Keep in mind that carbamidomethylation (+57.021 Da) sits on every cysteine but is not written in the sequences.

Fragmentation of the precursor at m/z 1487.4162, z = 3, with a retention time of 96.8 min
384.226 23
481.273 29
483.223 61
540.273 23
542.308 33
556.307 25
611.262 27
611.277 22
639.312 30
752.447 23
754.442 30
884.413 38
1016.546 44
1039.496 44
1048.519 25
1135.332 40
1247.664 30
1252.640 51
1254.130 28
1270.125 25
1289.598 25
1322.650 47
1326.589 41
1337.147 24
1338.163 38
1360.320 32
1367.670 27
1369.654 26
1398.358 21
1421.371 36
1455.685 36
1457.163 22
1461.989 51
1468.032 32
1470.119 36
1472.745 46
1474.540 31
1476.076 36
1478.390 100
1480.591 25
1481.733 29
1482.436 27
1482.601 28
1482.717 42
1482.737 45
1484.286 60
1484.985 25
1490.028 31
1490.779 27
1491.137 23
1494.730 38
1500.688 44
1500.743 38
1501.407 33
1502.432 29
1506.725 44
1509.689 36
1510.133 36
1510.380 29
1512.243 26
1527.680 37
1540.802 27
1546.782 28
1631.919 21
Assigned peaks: 611.262 is y4+, 1367.670 is y11+, 1048.519 is y17++, 1337.147 is y22++, 556.307 is b6+, 1039.496 is y17-H2O++, 1472.745 is b14-H2O+, 1481.733 is prec-NH3+++
Interpretation: LSALGNVIACNDYVALIHPDLDKETEQILTDTLNVECFR, possible, 60%
Neutral mass: 4459.227 Da

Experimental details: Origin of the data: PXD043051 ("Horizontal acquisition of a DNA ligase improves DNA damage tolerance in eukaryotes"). The sample analysed here came from Adineta vaga. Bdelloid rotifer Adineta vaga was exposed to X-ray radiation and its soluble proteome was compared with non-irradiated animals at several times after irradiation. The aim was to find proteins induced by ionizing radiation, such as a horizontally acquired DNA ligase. Recorded for this sample: material: whole animal soluble protein extract. Protease: trypsin. Which instrument? timsTOF Pro.